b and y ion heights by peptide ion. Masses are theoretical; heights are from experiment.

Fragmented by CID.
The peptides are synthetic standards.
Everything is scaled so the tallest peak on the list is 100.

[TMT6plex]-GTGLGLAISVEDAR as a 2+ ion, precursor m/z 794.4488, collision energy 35
246.156[35] (y2)
287.192[3] (b1)
361.183[7] (y3)
388.239[5] (b2)
430.727[1] (y8++)
445.261[10] (b3)
490.226[1] (y4)
558.345[15] (b4)
572.322[2] (y11++)
589.294[4] (y5)
615.366[20] (b5)
676.326[13] (y6)
728.450[31] (b6)
799.488[26] (b7)
860.447[18] (y8)
912.572[33] (b8)
973.531[7] (y9)
999.604[11] (b9)
1030.553[23] (y10)
1098.672[5] (b10)
1143.637[5] (y11)
1200.658[10] (y12)
1227.715[14] (b11)
1301.706[5] (y13)
1342.742[100] (b12)
1413.779[7] (b13)

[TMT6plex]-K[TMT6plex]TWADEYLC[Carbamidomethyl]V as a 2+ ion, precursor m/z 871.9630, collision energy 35
278.117[6] (y2)
391.201[2] (y3)
530.813[73] (b5++)
554.264[1] (y4)
587.428[7] (b1)
595.335[45] (b6++)
676.866[100] (b7++)
683.307[3] (y5)
688.476[3] (b2)
733.408[86] (b8++)
798.334[1] (y6)
813.424[67] (b9++)
945.592[6] (b4)
1060.619[18] (b5)
1189.662[7] (b6)
1352.725[14] (b7)
1465.809[23] (b8)

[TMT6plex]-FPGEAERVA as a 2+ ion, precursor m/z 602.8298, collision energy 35
345.224[14] (y3)
377.239[62] (b1)
414.714[1] (y8++)
474.267[2] (y4)
508.772[45] (b7++)
531.313[3] (b3)
545.304[30] (y5)
558.306[17] (b8++)
660.355[32] (b4)
674.347[1] (y6)
731.368[13] (y7)
828.421[100] (y8)
860.435[18] (b6)

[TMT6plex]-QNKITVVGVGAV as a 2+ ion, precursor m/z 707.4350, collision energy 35
345.213[13] (y4)
402.235[1] (y5)
457.287[17] (b6++)
501.303[5] (y6)
506.821[23] (b7++)
528.824[11] (y11++)
535.332[20] (b8++)
584.866[60] (b9++)
600.372[30] (y7)
613.377[24] (b10++)
648.896[100] (b11++)
701.419[2] (y8)
814.503[4] (y9)
913.567[8] (b6)
1012.635[7] (b7)
1069.657[3] (b8)
1168.725[1] (b9)

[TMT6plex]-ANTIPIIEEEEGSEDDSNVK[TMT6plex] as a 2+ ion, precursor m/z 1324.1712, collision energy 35
376.276[5] (y1)
415.250[12] (b2)
475.344[5] (y2)
516.298[43] (b3)
589.387[4] (y3)
629.382[100] (b4)
676.419[61] (y4)
726.435[5] (b5)
791.446[38] (y5)
839.519[20] (b6)
904.915[2] (y14++)
906.473[15] (y6)
952.603[18] (b7)
1009.984[2] (y16++)
1035.516[8] (y7)
1081.646[17] (b8)
1122.548[9] (y8)
1179.569[40] (y9)
1210.688[17] (b9)
1308.612[8] (y10)
1339.731[7] (b10)
1437.654[16] (y11)
1468.773[18] (b11)
1525.795[5] (b12)
1566.697[18] (y12)
1612.827[3] (b13)
1695.740[20] (y13)
1741.869[5] (b14)
1808.823[15] (y14)
1856.896[15] (b15)
1921.908[2] (y15)
1971.923[21] (b16)

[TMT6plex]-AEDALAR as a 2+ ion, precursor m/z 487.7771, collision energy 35
175.119[15] (y1)
246.156[2] (y2)
273.156[3] (y5++)
301.207[4] (b1)
359.240[3] (y3)
430.277[98] (y4)
545.304[100] (y5)
616.314[19] (b4)
674.347[6] (y6)
729.398[29] (b5)
800.435[26] (b6)